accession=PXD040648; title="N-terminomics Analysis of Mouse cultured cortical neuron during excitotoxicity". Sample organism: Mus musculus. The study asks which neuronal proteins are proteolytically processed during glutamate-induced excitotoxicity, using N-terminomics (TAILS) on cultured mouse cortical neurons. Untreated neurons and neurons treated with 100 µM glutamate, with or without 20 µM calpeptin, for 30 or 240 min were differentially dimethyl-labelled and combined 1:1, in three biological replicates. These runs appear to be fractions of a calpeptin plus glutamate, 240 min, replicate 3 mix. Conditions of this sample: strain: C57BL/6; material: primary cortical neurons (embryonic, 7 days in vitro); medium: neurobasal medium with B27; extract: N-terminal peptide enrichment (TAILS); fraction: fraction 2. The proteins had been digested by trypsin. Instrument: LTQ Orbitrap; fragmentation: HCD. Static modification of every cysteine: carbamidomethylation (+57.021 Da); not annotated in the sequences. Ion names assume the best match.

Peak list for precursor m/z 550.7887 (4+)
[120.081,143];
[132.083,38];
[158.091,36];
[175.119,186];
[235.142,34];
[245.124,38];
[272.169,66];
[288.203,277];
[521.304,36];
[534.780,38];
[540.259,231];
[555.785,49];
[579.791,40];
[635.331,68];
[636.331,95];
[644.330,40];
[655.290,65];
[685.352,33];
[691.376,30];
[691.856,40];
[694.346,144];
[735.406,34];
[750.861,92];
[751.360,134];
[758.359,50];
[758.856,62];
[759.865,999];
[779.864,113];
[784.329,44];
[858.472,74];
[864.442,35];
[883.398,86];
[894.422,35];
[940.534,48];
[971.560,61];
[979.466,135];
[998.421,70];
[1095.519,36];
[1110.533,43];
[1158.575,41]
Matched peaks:
120.081 → imm F
158.091 → y1-NH3
175.119 → y1
235.142 → b4++
288.203 → y2
534.780 → y8++
691.856 → y11++
Sequence: [+32.0564]-GIHETTFNSIMK[+32.0564]CDVDIR (about even, 40%) or other (about even, 60%)
Observed mass: 2199.126 Da